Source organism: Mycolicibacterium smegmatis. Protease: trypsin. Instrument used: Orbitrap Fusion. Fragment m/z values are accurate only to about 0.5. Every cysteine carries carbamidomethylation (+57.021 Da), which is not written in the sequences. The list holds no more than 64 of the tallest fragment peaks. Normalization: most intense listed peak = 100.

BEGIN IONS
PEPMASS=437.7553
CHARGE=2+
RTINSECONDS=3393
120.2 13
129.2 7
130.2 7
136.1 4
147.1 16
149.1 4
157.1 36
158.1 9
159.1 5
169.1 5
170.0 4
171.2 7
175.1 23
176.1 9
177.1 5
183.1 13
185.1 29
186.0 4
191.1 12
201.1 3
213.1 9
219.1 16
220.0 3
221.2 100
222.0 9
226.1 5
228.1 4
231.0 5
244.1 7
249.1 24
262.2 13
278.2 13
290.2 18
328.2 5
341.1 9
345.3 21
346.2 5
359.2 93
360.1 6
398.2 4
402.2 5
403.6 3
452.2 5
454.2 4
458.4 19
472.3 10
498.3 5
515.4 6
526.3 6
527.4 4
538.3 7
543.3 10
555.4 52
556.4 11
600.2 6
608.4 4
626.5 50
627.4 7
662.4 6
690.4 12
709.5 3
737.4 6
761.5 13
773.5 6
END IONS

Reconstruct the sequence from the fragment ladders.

The neutral mass is 873.496 Da for the 2+ precursor at m/z 437.7553.

Stepping through the y ions from the C-terminus, beginning from water plus a proton (19.018):
y1 147.1: +128.1 = K/Q
y2 262.2: +115.1 = D
y3 359.2: +97.0 = P
y4 472.3: +113.1 = L/I
y5 543.3: +71.0 = A
y6 690.4: +147.1 = F
y7 761.5: +71.1 = A
MH+ exceeds the last y ion by 113.0, corresponding to L/I

Peptide match IAFALPDK; calc. mass 873.496 Da. These steps cannot tell L from I or K from Q.

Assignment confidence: 99%
Labelled peaks: immonium F 120.2 | y1-H2O 129.2 | y1 147.1 | a2 157.1 | b2 185.1 | y2-H2O 244.1 | y2 262.2 | y3-H2O 341.1 | y3 359.2 | y3 iso1 360.1 | y4-H2O 454.2 | y4 472.3 | b5-H2O 498.3 | y5-NH3 526.3 | y5 543.3 | y6 690.4 | y7 761.5